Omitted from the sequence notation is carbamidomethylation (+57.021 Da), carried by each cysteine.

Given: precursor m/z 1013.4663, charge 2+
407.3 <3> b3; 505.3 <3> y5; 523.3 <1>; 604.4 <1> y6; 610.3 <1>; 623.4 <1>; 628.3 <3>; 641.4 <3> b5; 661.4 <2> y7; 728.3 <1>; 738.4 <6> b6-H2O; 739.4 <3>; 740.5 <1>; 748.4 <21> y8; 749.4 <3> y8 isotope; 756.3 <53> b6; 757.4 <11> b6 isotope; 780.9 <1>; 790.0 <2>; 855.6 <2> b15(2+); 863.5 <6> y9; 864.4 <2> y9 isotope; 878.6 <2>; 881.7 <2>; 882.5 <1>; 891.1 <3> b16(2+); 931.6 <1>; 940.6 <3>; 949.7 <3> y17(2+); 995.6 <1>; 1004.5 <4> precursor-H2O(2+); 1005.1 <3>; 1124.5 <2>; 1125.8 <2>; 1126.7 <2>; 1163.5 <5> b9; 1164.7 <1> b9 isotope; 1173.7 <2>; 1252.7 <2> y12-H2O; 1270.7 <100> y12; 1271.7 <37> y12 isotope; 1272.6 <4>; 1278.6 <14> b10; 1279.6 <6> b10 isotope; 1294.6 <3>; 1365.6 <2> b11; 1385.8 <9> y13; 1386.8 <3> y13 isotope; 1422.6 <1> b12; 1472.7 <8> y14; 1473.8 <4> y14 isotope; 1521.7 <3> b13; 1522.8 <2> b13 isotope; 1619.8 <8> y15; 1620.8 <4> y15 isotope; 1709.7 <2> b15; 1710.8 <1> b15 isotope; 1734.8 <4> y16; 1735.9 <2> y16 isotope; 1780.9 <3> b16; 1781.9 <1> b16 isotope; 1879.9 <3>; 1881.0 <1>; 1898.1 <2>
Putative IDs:
#1 KYDFSDPYFDSGVGMAVK [0.99]
Mods: none
Monoisotopic mass: 2024.9190 Da
Explained intensity: 88%
Backbone bonds with an ion: 13 of 17
Precursor neutral mass: 2024.918 Da
Residues the ladder does not order: P7-F9, G14-M15, V17-K18

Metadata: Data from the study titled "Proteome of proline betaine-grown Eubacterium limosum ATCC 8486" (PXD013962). Sample species: Eubacterium limosum. Enzyme used for proteolysis: trypsin. Acquired on Orbitrap Fusion. Low-resolution MS/MS; allow 0.5 m/z on fragment masses.